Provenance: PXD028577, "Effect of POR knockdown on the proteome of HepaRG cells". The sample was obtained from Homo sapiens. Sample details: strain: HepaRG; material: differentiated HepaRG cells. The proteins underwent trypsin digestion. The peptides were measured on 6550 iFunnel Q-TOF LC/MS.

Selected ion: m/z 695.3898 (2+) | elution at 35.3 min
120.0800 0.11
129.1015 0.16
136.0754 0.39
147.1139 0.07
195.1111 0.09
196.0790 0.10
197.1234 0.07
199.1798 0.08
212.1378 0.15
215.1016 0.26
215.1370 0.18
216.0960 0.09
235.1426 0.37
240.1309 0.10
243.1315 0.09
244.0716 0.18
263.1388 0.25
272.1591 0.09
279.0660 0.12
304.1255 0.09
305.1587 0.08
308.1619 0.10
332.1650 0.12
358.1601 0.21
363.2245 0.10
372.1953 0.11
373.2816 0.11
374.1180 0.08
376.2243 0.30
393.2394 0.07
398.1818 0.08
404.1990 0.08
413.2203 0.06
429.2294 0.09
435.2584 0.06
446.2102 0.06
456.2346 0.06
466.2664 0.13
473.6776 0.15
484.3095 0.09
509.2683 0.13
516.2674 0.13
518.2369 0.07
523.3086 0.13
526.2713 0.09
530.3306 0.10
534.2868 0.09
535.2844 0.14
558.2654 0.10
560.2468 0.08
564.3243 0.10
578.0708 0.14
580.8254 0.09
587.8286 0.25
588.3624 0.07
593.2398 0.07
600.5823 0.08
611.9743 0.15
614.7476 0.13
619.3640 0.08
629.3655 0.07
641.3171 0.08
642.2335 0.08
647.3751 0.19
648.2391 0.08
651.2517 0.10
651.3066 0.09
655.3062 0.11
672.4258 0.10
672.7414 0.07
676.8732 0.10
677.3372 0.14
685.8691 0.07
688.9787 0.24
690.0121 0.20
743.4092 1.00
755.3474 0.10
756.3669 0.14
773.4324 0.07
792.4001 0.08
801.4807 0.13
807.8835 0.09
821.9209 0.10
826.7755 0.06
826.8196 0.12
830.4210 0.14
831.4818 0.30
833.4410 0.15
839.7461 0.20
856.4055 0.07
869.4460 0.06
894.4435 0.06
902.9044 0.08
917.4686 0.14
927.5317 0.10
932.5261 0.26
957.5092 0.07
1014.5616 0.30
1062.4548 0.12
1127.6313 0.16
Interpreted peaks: 129.10 = y1-H2O, 136.08 = Y immonium, 147.11 = y1, 235.14 = a2, 263.14 = b2, 272.16 = internal-ISA, 376.22 = b3, 466.27 = internal-PPTLG, 534.29 = b5, 564.32 = y11 2+, 629.37 = b6-H2O, 647.38 = b6, 743.41 = y7, 927.53 = y9, 1014.56 = y10, 1127.63 = y11
Best match: YVISAIPPTLGMK
Match confidence: almost certain
Modifications: none | Molecular formula: C65H108N14O17S | Explained intensity: 29% | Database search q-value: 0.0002 | Measured neutral mass: 1388.765 Da | Order not shown by the fragments: Y1-V2, P7-M12